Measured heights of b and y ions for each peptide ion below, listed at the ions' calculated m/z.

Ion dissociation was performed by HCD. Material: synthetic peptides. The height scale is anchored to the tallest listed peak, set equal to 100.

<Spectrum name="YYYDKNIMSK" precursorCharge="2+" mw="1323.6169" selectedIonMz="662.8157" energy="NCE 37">
<mz>147.113 234.145 327.134 360.707 365.185 418.221 478.269 499.752 581.284 592.312 720.407 733.319 835.434 847.362 998.498 1161.561</mz>
<intensity>68 100 53 7 52 8 25 30 12 40 56 10 69 25 86 14</intensity>
<annotation>"y1" "y2" "b2" "y6(2+)" "y3" "y7(2+)" "y4" "y8(2+)" "y9(2+)" "y5" "y6" "b5" "y7" "b6" "y8" "y9"</annotation>
</Spectrum>

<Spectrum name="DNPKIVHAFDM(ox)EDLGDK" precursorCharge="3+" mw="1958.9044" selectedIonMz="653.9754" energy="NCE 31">
<mz>147.113 262.140 319.161 402.722 432.245 438.240 455.225 469.692 511.775 543.226 547.272 568.309 569.288 578.745 647.274 667.377 676.315 696.809 707.327 753.351 764.840 804.436 817.398 823.350 865.925 922.946 938.377 1085.446 1156.483 1293.542</mz>
<intensity>46 26 41 38 100 13 62 8 38 15 33 28 18 15 74 13 36 51 46 82 18 13 18 36 13 31 62 51 49 10</intensity>
<annotation>"y1" "y2" "y3" "b7(2+)" "y4" "b8(2+)" "b4" "y8(2+)" "b9(2+)" "y9(2+)" "y5" "b5" "b10(2+)" "y10(2+)" "y11(2+)" "b6" "y6" "y12(2+)" "b12(2+)" "y13(2+)" "b13(2+)" "b7" "y14(2+)" "y7" "y15(2+)" "y16(2+)" "y8" "y9" "y10" "y11"</annotation>
</Spectrum>

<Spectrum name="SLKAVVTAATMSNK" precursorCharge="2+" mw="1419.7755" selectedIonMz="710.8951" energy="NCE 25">
<mz>147.113 201.123 261.156 329.218 348.188 400.255 499.324 580.276 598.392 610.837 651.313 699.440 722.350 770.477 823.398 841.514 922.466 1021.535 1092.572 1220.667</mz>
<intensity>6 6 6 19 19 62 62 19 38 88 19 12 25 6 69 6 100 75 88 12</intensity>
<annotation>"y1" "b2" "y2" "b3" "y3" "b4" "b5" "y5" "b6" "y12(2+)" "y6" "b7" "y7" "b8" "y8" "b9" "y9" "y10" "y11" "y12"</annotation>
</Spectrum>

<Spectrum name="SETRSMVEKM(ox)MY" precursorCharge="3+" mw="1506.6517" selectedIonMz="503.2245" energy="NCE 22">
<mz>182.081 217.082 346.655 396.189 408.685 561.263 588.252 595.772 598.276 646.296 663.796 692.303 710.817 717.295 791.372 816.363 920.414 1048.509</mz>
<intensity>41 21 8 5 8 3 8 3 13 100 51 23 10 28 8 13 5 8</intensity>
<annotation>"y1" "b2" "b6(2+)" "b7(2+)" "y6(2+)" "b5" "y4" "y9(2+)" "b10(2+)" "y10(2+)" "b11(2+)" "b6" "y11(2+)" "y5" "b7" "y6" "b8" "b9"</annotation>
</Spectrum>

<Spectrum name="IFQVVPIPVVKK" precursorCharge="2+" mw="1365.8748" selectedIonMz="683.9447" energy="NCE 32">
<mz>147.113 261.160 275.208 374.276 389.218 390.771 488.287 553.868 570.397 587.355 627.403 683.481 780.534 879.603 978.671 1106.730 1253.798</mz>
<intensity>2 14 5 5 50 4 22 3 35 6 3 3 100 41 28 11 1</intensity>
<annotation>"y1" "b2" "y2" "y3" "b3" "y7(2+)" "b4" "y10(2+)" "y5" "b5" "y11(2+)" "y6" "y7" "y8" "y9" "y10" "y11"</annotation>
</Spectrum>

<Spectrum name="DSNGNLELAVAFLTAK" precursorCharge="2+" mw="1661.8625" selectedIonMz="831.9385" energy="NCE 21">
<mz>319.198 488.174 579.350 601.258 650.387 730.909 749.456 820.493 843.384 933.577 1013.490 1062.619 1175.703 1289.746 1346.768</mz>
<intensity>15 21 22 27 51 19 25 48 15 50 14 100 26 12 20</intensity>
<annotation>"y3" "b5" "y5" "b6" "y6" "y14(2+)" "y7" "y8" "b8" "y9" "b10" "y10" "y11" "y12" "y13"</annotation>
</Spectrum>

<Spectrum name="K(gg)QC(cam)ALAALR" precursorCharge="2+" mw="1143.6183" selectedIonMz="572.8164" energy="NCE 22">
<mz>175.119 288.203 359.240 371.204 429.219 430.277 451.747 531.234 543.361 602.271 614.398 715.356 774.429 786.393 857.430 902.488 970.514</mz>
<intensity>16 12 21 44 1 29 3 16 15 11 24 17 100 12 12 14 16</intensity>
<annotation>"y1" "y2" "y3" "b2" "b7(2+)" "y4" "y8(2+)" "b3" "y5" "b4" "y6" "b5" "y7" "b6" "b7" "y8" "b8"</annotation>
</Spectrum>

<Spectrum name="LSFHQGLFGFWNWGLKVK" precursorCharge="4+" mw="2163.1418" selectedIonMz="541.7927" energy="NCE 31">
<mz>147.113 201.123 246.181 272.694 335.669 365.734 374.276 392.211 422.756 485.251 487.360 515.795 544.382 589.329 606.326 613.309 617.840 655.349 660.830 670.331 673.353 684.360 691.374 730.461 776.427 783.415 840.456 844.504 908.986 930.483 987.505 1030.583 1134.573 1177.652 1234.673</mz>
<intensity>36 21 27 2 2 7 25 3 10 7 12 39 100 22 21 7 67 10 2 65 3 24 45 68 13 41 18 83 3 7 16 36 12 3 10</intensity>
<annotation>"y1" "b2" "y2" "y5(2+)" "b6(2+)" "y6(2+)" "y3" "b7(2+)" "y7(2+)" "b4" "y4" "y8(2+)" "y5" "y9(2+)" "y15(3+)" "b5" "y10(2+)" "y16(3+)" "b11(2+)" "b6" "b17(3+)" "y17(3+)" "y11(2+)" "y6" "y13(2+)" "b7" "y14(2+)" "y7" "y15(2+)" "b8" "b9" "y8" "b10" "y9" "y10"</annotation>
</Spectrum>

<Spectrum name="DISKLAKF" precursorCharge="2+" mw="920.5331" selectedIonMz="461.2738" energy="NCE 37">
<mz>166.086 229.118 294.181 303.702 316.150 347.218 365.218 378.734 403.760 444.245 478.302 557.329 606.397 628.366 693.429 756.461</mz>
<intensity>96 44 90 5 9 19 59 2 7 13 41 28 19 17 100 2</intensity>
<annotation>"y1" "b2" "y2" "y5(2+)" "b3" "y6(2+)" "y3" "b7(2+)" "y7(2+)" "b4" "y4" "b5" "y5" "b6" "y6" "b7"</annotation>
</Spectrum>

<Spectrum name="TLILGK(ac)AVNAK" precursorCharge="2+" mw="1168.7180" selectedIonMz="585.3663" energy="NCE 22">
<mz>147.113 215.139 218.150 328.223 332.193 365.216 421.758 431.261 441.307 478.300 498.329 502.298 534.842 668.434 672.404 729.425 739.471 838.540 842.509 952.583 955.594 1023.620</mz>
<intensity>4 72 5 75 16 1 11 9 27 82 4 14 3 6 12 100 6 8 88 3 43 3</intensity>
<annotation>"y1" "b2" "y2" "b3" "y3" "y7(2+)" "y8(2+)" "y4" "b4" "y9(2+)" "b5" "y5" "y10(2+)" "b6" "y6" "y7" "b7" "b8" "y8" "b9" "y9" "b10"</annotation>
</Spectrum>

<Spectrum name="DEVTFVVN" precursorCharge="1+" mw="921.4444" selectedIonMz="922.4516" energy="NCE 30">
<mz>133.061 232.129 245.077 344.145 445.193 592.261 691.330</mz>
<intensity>20 27 100 75 68 69 39</intensity>
<annotation>"y1" "y2" "b2" "b3" "b4" "b5" "b6"</annotation>
</Spectrum>

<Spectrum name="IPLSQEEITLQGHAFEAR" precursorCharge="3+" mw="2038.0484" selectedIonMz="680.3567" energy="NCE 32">
<mz>175.119 211.144 246.156 324.228 365.685 394.196 458.225 522.267 565.291 593.304 668.361 686.354 730.363 750.876 759.402 787.385 797.404 814.905 858.421 910.488 914.963 915.443 963.489 1011.536 1028.527 1129.575 1242.659</mz>
<intensity>34 93 41 10 15 12 22 27 34 49 10 17 37 20 10 83 27 15 83 10 34 100 20 10 29 59 12</intensity>
<annotation>"y1" "b2" "y2" "b3" "y6(2+)" "y7(2+)" "y8(2+)" "y4" "y10(2+)" "y5" "b6" "y12(2+)" "y6" "y13(2+)" "b14(2+)" "y7" "b7" "y14(2+)" "y15(2+)" "b8" "y16(2+)" "y8" "y17(2+)" "b9" "y9" "y10" "y11"</annotation>
</Spectrum>

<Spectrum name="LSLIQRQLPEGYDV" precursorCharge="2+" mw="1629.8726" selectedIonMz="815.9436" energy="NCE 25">
<mz>201.123 233.113 314.207 396.177 427.292 453.198 476.801 525.327 555.350 582.241 589.848 618.359 659.344 679.293 699.891 711.451 715.886 757.404 792.377 839.510 952.594 1049.647 1076.537 1178.689 1204.596 1235.711 1317.680 1398.774</mz>
<intensity>3 12 6 3 3 4 2 2 1 2 5 10 2 89 11 4 2 12 5 10 100 2 5 10 7 6 3 3</intensity>
<annotation>"b2" "y2" "b3" "y3" "b4" "y4" "b8(2+)" "b9(2+)" "b5" "y5" "b10(2+)" "b11(2+)" "y11(2+)" "y6" "b12(2+)" "b6" "y12(2+)" "b13(2+)" "y7" "b7" "b8" "b9" "y9" "b10" "y10" "b11" "y11" "b12"</annotation>
</Spectrum>

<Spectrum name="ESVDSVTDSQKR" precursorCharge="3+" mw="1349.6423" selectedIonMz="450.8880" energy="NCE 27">
<mz>175.119 217.082 259.656 303.214 317.169 367.693 417.227 431.272 460.743 518.257 567.791 611.307 633.331 734.379 833.448 920.480 1035.506</mz>
<intensity>2 3 3 1 2 24 20 1 45 100 18 6 12 31 3 2 2</intensity>
<annotation>"y1" "b2" "y4(2+)" "y2" "y5(2+)" "y6(2+)" "y7(2+)" "y3" "y8(2+)" "y9(2+)" "y10(2+)" "y11(2+)" "y5" "y6" "y7" "y8" "y9"</annotation>
</Spectrum>